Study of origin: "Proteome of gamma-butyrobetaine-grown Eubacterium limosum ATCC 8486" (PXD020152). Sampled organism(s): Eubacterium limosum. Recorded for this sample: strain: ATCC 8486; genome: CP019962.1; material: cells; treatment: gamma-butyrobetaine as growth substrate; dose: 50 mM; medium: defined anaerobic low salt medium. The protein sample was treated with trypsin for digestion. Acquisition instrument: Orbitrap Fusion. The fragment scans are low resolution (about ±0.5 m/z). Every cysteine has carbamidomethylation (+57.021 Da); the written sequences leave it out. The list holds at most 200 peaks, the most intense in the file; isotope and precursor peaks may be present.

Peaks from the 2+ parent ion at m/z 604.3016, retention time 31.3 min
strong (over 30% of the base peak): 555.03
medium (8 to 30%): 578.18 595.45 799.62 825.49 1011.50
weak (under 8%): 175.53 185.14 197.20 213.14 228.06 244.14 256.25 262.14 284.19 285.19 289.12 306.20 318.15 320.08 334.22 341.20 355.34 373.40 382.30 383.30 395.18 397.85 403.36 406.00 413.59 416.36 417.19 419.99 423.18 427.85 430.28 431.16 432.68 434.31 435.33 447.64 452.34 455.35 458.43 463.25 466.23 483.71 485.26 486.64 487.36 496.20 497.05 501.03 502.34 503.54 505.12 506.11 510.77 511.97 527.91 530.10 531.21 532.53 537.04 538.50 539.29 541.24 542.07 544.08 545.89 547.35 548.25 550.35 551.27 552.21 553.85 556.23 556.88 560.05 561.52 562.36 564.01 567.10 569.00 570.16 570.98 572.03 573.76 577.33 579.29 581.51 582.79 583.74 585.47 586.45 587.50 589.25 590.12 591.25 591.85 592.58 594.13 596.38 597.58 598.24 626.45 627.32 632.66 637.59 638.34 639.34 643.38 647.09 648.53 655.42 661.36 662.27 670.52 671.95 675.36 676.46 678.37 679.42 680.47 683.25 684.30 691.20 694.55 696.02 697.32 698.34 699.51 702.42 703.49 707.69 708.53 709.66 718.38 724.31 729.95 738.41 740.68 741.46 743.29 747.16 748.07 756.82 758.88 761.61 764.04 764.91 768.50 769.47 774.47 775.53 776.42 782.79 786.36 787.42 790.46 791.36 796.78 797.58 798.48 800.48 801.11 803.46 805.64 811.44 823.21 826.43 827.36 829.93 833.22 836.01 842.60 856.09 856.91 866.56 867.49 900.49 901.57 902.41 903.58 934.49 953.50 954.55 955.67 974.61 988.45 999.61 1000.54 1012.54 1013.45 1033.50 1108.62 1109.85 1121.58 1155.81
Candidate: VPGEFMLQMR - confident, 99%
Mods: none | Calculated monoisotopic mass: 1206.5889 Da | Precursor error: -0.2 ppm | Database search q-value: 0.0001 | Order not shown by the fragments: M9-R10
Assigned peaks: 555.03 -> y9^2, 1011.50 -> y8, 825.49 -> y6, 595.45 -> precursor-H2O^2, 678.37 -> y5, 1012.54 -> y8 isotope, 547.35 -> y4, 826.43 -> y6 isotope, 383.30 -> b4, 434.31 -> y3, 679.42 -> y5 isotope, 545.89 -> y9-H2O^2, 954.55 -> y7, 306.20 -> y2, 548.25 -> y4 isotope, 955.67 -> y7 isotope, 435.33 -> y3 isotope